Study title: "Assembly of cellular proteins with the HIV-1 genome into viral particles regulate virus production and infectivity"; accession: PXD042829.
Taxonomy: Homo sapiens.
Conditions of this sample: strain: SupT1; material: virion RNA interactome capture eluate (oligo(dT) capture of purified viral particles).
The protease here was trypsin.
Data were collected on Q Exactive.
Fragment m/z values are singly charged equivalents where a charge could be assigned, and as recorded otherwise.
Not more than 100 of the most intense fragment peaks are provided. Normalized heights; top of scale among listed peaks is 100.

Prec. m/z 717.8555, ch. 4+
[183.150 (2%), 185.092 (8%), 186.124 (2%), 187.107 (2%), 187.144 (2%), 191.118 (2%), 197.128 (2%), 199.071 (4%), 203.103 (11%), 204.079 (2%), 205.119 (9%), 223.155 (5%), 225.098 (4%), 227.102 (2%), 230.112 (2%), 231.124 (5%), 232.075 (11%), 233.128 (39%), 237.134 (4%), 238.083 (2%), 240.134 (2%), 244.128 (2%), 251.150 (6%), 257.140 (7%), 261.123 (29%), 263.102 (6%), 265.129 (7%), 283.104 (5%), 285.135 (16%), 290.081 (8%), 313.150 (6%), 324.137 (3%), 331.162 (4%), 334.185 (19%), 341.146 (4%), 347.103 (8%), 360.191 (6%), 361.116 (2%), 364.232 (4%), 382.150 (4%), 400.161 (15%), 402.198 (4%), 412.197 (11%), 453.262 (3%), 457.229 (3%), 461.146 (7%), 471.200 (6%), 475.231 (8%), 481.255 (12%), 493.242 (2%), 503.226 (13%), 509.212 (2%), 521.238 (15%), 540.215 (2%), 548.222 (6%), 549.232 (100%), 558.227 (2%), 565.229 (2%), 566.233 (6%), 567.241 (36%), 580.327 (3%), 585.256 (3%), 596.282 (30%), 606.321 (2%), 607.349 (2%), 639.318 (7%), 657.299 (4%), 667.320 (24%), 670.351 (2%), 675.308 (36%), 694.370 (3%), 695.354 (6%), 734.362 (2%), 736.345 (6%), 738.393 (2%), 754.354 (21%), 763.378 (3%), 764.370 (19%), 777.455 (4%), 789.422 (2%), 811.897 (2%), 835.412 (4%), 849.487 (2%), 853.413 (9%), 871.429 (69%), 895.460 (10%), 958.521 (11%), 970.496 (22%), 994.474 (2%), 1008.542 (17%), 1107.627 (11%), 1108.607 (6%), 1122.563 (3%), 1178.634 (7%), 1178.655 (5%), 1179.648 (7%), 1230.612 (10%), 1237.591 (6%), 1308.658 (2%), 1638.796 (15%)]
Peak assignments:
205.12 → y2
675.31 → y6
871.43 → y8
970.50 → y9
1230.61 → y11
203.10 → b2
331.16 → b3
402.20 → b4
895.46 → b8
1008.54 → b9
1107.63 → b10
1178.66 → b11
734.36 → b13(2+)
1638.80 → b15
187.11 → y2-18
657.30 → y6-18
853.41 → y8-18
185.09 → b2-18
313.15 → b3-18
764.37 → b7-18
754.35 → b14-17(2+)
334.19 → internal-PVH
347.10 → internal-C(+57.02)EG
360.19 → internal-PYV
361.12 → internal-AC(+57.02)E
364.23 → internal-HII
400.16 → internal-HFD
461.15 → internal-C(+57.02)EGN
471.20 → internal-HFDA
481.26 → internal-PVHF
596.28 → internal-PVHFD
667.32 → internal-PVHFDA
1179.65 → b11 iso1
Possible sequences:
* TTQAN(+0.98)KHIIVAC(+57.02)EGNPYVPVHFDASV (0.90)
PTMs: deamidation on N5 and carbamidomethylation on C12
Cleavages seen: 13 of 25
Taxon: Bos taurus
Precursor neutral mass: 2867.393 Da